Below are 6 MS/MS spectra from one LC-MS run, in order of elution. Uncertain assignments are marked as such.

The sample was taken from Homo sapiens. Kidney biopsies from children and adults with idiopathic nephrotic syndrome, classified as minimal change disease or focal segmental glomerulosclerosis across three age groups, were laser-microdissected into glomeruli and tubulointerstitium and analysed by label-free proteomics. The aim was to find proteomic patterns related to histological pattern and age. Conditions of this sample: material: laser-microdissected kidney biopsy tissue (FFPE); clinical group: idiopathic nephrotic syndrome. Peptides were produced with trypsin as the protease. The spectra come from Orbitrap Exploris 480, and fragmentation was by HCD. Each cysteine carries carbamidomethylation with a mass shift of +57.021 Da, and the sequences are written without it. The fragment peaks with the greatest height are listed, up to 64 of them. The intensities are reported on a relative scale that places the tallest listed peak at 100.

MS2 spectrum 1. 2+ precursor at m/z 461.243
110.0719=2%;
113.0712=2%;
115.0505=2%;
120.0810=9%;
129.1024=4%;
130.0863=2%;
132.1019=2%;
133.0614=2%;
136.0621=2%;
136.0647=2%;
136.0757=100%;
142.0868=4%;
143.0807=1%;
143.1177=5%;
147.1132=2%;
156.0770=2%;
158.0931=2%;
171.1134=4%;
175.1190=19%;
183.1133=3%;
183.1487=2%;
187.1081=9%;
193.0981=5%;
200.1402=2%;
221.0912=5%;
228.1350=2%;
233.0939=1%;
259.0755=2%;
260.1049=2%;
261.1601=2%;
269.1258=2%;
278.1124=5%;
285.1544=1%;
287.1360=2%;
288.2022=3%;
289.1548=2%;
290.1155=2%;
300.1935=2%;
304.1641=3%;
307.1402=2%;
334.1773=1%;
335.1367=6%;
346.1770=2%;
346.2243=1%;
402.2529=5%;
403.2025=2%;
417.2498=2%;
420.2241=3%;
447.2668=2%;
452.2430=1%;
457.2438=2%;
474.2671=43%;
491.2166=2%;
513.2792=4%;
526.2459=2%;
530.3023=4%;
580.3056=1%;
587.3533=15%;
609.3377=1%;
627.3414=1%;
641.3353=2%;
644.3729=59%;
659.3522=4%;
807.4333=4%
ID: GGYGLGLER
Confidence: 99%
Calculated monoisotopic mass: 920.4716 Da
Neutral mass: 920.471 Da
Stretches of unproven order: none
Explained peaks:
175.1190: y1
304.1641: y2
417.2498: y3
474.2671: y4
587.3533: y5
644.3729: y6
807.4333: y7
115.0505: b2
278.1124: b3
335.1367: b4
158.0931: y1-NH3
287.1360: y2-NH3
457.2438: y4-NH3
627.3414: y6-NH3
260.1049: b3-H2O
307.1402: a4
452.2430: precursor-H2O++
143.1177: int(GL-CO)
171.1134: int(GL)
193.0981: int(GY-CO)
221.0912: int(GY)
228.1350: int(GLG)
334.1773: int(YGL)
136.0757: imm(Y)

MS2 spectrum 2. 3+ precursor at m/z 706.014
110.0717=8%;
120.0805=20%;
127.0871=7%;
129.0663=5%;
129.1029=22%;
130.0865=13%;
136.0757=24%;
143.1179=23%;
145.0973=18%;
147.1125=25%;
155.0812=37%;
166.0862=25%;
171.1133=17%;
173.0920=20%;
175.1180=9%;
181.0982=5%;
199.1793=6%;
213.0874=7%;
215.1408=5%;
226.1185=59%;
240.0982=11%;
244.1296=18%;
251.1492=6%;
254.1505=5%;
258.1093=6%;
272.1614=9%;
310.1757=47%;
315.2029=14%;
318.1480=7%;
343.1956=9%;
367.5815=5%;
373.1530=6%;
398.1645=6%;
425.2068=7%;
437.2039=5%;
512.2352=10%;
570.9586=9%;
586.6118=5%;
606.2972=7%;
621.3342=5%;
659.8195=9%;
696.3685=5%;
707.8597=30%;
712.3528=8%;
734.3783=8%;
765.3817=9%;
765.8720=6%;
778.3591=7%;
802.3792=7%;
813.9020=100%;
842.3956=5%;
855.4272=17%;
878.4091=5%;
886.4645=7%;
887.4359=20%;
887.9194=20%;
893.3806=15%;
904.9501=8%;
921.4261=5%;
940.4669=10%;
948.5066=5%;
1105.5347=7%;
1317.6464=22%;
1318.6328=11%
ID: ATAVM(ox)PDGQFK(me)DISLSDYK
Confidence: 80%
Neutral mass: 2115.020 Da
Explained peaks:
147.1125: y1
310.1757: y2
425.2068: y3
512.2352: y4
712.3528: y6
940.4669: y8
707.8597: y12++
765.3817: y13++
813.9020: y14++
887.4359: y15++
173.0920: b2
244.1296: b3
343.1956: b4
129.1029: y1-H2O
130.0865: y1-NH3
855.4272: y15-CH4SO++
878.4091: y15-H2O++
155.0812: b2-H2O
226.1185: b3-H2O
145.0973: a2
315.2029: a4
143.1179: int(AV-CO)
171.1133: int(AV)
213.0874: int(PD)
254.1505: int(TAV-H2O)
272.1614: int(TAV)
318.1480: int(AVM(ox))
398.1645: int(PDGQ)
120.0805: imm(F)
136.0757: imm(Y)

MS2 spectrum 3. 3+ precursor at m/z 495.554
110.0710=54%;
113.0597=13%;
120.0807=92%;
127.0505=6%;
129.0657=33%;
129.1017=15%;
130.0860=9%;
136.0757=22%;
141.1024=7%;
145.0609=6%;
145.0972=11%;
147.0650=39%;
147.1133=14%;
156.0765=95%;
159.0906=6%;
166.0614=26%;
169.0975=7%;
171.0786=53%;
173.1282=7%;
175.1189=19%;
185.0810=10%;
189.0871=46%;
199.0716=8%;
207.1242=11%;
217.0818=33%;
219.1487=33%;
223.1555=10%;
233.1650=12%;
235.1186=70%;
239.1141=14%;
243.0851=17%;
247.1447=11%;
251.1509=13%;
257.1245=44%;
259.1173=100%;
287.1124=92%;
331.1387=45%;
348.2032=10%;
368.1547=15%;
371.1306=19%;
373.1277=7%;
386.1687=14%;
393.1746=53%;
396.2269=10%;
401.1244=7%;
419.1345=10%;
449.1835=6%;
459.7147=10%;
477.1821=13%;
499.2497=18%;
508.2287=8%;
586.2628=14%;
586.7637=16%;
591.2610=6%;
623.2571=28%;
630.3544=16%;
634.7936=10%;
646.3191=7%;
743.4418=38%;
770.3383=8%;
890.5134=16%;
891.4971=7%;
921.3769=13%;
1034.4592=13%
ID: TDPHLCDFLETH
Confidence: 99%
Calculated monoisotopic mass: 1483.6402 Da
Neutral mass: 1483.640 Da
Stretches of unproven order: T1-D2, C6-D7
Explained peaks:
156.0765: y1
257.1245: y2
129.0657: y2++
386.1687: y3
499.2497: y4
646.3191: y5
921.3769: y7
1034.4592: y8
586.2628: y9++
634.7936: y10++
217.0818: b2
239.1141: y2-H2O
368.1547: y3-H2O
199.0716: b2-H2O
189.0871: a2
348.2032: int(PHL)
623.2571: int(PHLCD)
110.0710: imm(H)
120.0807: imm(F)
586.7637: y9++ 13C

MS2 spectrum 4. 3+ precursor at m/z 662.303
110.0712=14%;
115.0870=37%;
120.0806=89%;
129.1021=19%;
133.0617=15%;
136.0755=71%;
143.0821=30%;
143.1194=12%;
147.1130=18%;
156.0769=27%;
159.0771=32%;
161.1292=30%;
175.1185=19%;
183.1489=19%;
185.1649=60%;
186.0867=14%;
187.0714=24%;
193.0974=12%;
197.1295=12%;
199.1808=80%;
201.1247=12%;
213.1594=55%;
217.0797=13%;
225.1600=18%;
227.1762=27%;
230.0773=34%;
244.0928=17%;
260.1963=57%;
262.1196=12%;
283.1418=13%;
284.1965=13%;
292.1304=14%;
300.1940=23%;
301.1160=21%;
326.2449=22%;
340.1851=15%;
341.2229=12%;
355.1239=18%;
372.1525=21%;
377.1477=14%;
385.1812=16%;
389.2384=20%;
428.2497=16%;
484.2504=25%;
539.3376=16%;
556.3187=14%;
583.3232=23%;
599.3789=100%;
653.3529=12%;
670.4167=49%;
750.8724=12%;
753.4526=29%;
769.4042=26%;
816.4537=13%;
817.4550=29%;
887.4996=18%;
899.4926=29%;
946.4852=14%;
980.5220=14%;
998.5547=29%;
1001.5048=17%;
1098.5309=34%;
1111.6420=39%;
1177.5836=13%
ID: AANDAGYFNDEM(ox)APIEVK(me)
Confidence: 30%
Alternatives: AANDAGYFNDEM(ox)APIE(me)VK (prob. 5%)
Same sequence; the site is what is uncertain.
Neutral mass: 1983.887 Da
Explained peaks (best match):
161.1292: y1
260.1963: y2
389.2384: y3
599.3789: y5
300.1940: y5++
670.4167: y6
817.4550: y7
946.4852: y8
143.0821: b2
372.1525: b4
143.1194: y1-H2O
753.4526: y7-CH4SO
355.1239: b4-NH3
115.0870: a2
244.0928: int(DAG)
292.1304: int(AGY)
301.1160: int(AND)
377.1477: int(FND)
120.0806: imm(F)
136.0755: imm(Y)

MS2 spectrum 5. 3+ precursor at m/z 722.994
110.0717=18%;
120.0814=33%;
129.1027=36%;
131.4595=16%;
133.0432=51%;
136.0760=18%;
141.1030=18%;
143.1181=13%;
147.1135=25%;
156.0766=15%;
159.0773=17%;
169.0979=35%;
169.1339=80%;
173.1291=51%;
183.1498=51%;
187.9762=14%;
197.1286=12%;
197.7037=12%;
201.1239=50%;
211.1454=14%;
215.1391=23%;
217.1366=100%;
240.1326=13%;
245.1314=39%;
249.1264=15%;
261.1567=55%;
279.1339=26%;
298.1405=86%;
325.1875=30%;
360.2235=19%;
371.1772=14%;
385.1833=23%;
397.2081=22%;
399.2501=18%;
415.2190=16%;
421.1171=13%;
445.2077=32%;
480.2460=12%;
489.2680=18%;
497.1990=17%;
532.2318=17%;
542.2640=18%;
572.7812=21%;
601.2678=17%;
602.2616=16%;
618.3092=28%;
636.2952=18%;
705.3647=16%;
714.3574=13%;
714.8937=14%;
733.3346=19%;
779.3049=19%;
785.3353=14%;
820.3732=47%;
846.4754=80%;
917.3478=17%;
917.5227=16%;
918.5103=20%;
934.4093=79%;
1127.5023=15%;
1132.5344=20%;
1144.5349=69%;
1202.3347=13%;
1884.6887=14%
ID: IMPAEFSSCPLNSDEEVNK
Confidence: 99%
Calculated monoisotopic mass: 2165.9609 Da
Neutral mass: 2165.960 Da
Stretches of unproven order: I1-M2, P3-E5, F6-C9, P10-L11
Explained peaks:
147.1135: y1
261.1567: y2
360.2235: y3
489.2680: y4
618.3092: y5
733.3346: y6
820.3732: y7
934.4093: y8
1144.5349: y10
572.7812: y10++
245.1314: b2
542.2640: b5
129.1027: y1-H2O
217.1366: a2
298.1405: int(PAE)
325.1875: int(PLN)
371.1772: int(CPL)
445.2077: int(PAEF)
120.0814: imm(F)
133.0432: imm(C(cam))

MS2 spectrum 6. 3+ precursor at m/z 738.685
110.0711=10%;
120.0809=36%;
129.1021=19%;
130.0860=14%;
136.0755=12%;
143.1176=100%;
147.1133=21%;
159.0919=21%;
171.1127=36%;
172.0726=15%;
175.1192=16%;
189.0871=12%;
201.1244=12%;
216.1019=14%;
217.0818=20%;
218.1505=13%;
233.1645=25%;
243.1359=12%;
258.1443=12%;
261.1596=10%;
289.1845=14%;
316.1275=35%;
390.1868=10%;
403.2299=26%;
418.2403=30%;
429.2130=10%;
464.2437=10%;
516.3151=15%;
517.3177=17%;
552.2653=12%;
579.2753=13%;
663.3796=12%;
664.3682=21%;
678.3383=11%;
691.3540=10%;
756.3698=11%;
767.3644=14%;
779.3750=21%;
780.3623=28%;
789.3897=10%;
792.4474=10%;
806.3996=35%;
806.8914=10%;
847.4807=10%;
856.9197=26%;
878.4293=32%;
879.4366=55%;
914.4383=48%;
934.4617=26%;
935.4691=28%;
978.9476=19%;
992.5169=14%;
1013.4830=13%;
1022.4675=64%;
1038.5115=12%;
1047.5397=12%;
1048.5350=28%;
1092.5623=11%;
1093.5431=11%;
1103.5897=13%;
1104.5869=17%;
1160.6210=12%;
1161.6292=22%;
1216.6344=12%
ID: GLSEDTTEETLK(me)ESFDGSVR
Confidence: 60%
Alternatives: GLSEDTTEETLKE(me)SFDGSVR (prob. 30%)
Same sequence; the site is what is uncertain.
Neutral mass: 2213.033 Da
Explained peaks (best match):
175.1192: y1
418.2403: y4
767.3644: y7
1038.5115: y9
691.3540: y12++
806.3996: y14++
856.9197: y15++
914.4383: y16++
978.9476: y17++
1022.4675: y18++
171.1127: b2
258.1443: b3
1013.4830: y18-H2O++
143.1176: a2
120.0809: imm(F)